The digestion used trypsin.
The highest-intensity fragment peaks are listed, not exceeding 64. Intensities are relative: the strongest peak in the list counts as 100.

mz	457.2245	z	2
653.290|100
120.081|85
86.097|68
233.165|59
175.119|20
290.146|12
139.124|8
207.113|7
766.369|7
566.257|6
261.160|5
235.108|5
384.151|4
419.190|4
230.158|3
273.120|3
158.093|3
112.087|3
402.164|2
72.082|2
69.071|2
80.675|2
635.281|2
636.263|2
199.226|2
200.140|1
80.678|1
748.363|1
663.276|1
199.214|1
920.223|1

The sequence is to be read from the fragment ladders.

Given a precursor m/z of 457.2245 and a charge of 2+, the neutral mass equals 912.434 Da.

y series (read from the C-terminus; start 19.018, water plus a proton):
y1 175.119: +156.101 = R
y2 290.146: +115.027 = D
y3 419.190: +129.044 = E
y4 566.257: +147.067 = F
y5 653.290: +87.033 = S
y6 766.369: +113.079 = L/I
Remaining mass between the last y ion and MH+: 147.07 = F

The peptide comes out as FISFEDR, calculated mass 912.434 Da. Note that the steps do not separate L from I.

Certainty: 99%
Interpreted peaks: immonium L/I = 86.097; immonium R-NH3 = 112.087; immonium F = 120.081; y1-NH3 = 158.093; y1 = 175.119; internal SF-CO = 207.113; a2 = 233.165; internal SF = 235.108; b2 = 261.160; y2-NH3 = 273.120; y2 = 290.146; y3-NH3 = 402.164; y3 = 419.190; y4 = 566.257; y5-H2O = 635.281; y5-NH3 = 636.263; y5 = 653.290; y6-H2O = 748.363; y6 = 766.369